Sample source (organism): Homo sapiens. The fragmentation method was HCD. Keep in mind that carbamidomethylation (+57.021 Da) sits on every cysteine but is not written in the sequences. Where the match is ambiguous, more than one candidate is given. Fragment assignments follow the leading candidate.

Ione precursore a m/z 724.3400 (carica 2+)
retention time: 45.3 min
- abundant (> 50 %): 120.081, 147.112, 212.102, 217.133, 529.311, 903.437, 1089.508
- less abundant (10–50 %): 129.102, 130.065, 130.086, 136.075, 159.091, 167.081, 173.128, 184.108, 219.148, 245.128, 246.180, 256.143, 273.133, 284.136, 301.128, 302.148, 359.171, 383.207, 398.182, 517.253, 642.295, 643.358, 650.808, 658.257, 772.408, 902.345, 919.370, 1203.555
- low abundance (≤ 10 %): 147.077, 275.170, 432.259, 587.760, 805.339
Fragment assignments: 120.081 is imm F | 129.102 is y1-H2O+ | 130.086 is y1-NH3+ | 147.112 is y1+ | 159.091 is imm W | 184.108 is int. PN-CO | 212.102 is int. PN | 217.133 is a2+ | 245.128 is b2+ | 246.180 is y2+ | 256.143 is int. PW-CO | 273.133 is int. NW-CO | 284.136 is int. PW | 301.128 is int. NW | 359.171 is b3+ | 383.207 is int. PWV | 398.182 is int. PNW | 432.259 is y3+ | 529.311 is y4+ | 642.295 is y10-NH3++ | 643.358 is y5+ | 650.808 is y10++ | 805.339 is b6+ | 902.345 is b7-NH3+ | 903.437 is y7+ | 919.370 is b7+ | 1089.508 is y8+ | 1203.555 is y9+
ID: FPNWMENPWVK (0.90)
Chemical formula: C70H94N16O16S; Mass error: -6.9 ppm; Intensity explained: 84%; Backbone bonds with an ion: 9 of 10; Protein's organism: Homo sapiens; Stretches of unproven order: M5-E6